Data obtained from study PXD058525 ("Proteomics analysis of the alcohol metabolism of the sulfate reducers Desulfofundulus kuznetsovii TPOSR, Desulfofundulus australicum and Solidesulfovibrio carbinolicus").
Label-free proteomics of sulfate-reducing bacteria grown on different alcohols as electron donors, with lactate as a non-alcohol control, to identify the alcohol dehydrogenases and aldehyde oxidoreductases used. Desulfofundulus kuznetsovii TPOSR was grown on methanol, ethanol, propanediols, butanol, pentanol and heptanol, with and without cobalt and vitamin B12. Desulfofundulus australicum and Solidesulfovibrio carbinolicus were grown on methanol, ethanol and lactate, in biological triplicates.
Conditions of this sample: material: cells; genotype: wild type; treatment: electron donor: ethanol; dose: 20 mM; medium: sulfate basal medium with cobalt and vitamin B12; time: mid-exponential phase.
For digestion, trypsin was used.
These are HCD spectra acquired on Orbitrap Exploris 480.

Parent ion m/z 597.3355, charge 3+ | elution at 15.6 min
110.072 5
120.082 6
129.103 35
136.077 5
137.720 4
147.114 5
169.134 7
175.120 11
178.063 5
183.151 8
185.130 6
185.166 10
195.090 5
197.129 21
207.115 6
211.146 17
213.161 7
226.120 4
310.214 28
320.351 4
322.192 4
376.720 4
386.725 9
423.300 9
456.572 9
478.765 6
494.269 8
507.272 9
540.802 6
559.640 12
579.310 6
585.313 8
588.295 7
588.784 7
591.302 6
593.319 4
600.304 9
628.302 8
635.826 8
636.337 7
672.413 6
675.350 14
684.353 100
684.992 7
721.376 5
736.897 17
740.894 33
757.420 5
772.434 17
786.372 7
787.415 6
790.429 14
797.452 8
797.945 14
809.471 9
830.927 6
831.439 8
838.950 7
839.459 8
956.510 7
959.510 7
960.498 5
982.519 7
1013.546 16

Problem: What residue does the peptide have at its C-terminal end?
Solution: Arginine (R).

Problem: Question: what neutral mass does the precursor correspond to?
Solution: 1788.985 Da, obtained as 3 × (m/z − 1.00728).

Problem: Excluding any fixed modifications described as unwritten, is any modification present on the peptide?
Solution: No.

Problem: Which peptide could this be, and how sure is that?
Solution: LPVLPAGEGPSPEDKKR
Estimated probability: 0.99

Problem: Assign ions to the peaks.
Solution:
int. PV-28: 169.134
y1: 175.120
a2: 183.151
int. VL-28: 185.166
int. PV: 197.129
b2: 211.146
int. VL: 213.161
int. PAG: 226.120
b3: 310.214
y6^2: 386.725
b4: 423.300
y8^2: 478.765
y14^3: 494.269
y9^2: 507.272
y16^3: 559.640
y11-18^2: 591.302
y11^2: 600.304
y12^2: 635.826
y13-18^2: 675.350
y13^2: 684.353
y14^2: 740.894
y6: 772.434
y15^2: 790.429
y16^2: 838.950
y8: 956.510
y9: 1013.546